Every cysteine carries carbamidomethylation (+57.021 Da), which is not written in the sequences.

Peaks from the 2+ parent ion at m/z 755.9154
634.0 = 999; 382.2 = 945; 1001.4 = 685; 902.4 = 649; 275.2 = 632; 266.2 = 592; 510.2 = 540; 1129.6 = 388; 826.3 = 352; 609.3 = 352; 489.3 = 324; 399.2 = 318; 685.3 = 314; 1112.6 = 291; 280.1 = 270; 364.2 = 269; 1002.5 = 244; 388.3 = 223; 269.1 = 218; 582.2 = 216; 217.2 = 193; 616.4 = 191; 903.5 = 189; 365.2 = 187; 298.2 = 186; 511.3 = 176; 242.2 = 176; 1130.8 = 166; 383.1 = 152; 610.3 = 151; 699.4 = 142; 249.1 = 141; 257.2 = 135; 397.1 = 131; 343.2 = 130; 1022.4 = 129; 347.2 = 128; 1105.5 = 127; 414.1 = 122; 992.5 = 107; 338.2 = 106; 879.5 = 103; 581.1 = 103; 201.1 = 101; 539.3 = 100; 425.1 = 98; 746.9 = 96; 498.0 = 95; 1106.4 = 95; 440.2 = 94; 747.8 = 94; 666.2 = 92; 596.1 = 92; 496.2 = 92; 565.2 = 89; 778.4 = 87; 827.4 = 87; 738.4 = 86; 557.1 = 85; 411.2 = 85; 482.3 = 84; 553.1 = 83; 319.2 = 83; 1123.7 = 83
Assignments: {"217.2": "a2", "257.2": "y2-H2O", "275.2": "y2", "343.2": "y6++", "364.2": "b3-H2O", "382.2": "b3", "383.1": "b3 13C", "388.3": "y3", "482.3": "a4", "489.3": "y4", "510.2": "b4", "511.3": "b4 13C", "565.2": "y10++", "609.3": "b5", "610.3": "b5 13C", "634.0": "y11++", "666.2": "b6", "685.3": "y6", "699.4": "y12++", "746.9": "prec-H2O++", "826.3": "b7", "827.4": "b7 13C", "902.4": "y8", "903.5": "y8 13C", "1001.4": "y9", "1002.5": "y9 13C", "1022.4": "b9", "1105.5": "b10-H2O", "1112.6": "y10-NH3", "1123.7": "b10", "1129.6": "y10", "1130.8": "y10 13C"}
Candidate sequences:
1) LMHQVGCPVTIKK (confidence 99%)
Theoretical neutral mass: 1509.8160 Da | Precursor error: +0.2 ppm | Intensity explained: 67% | Cleavages seen: 10 of 12 | Taxon: Bacillus subtilis | Neutral mass: 1509.816 Da

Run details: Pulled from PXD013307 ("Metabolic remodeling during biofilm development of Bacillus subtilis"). Sample origin: Bacillus subtilis subsp. subtilis NCIB 3610 = ATCC 6051 = DSM 10. The sample: strain: NCIB 3610; material: pellicle biofilm cells; time: 32 h. Protein cleavage by trypsin. Ion dissociation was performed by HCD. The fragment scans are low resolution (about ±0.5 m/z).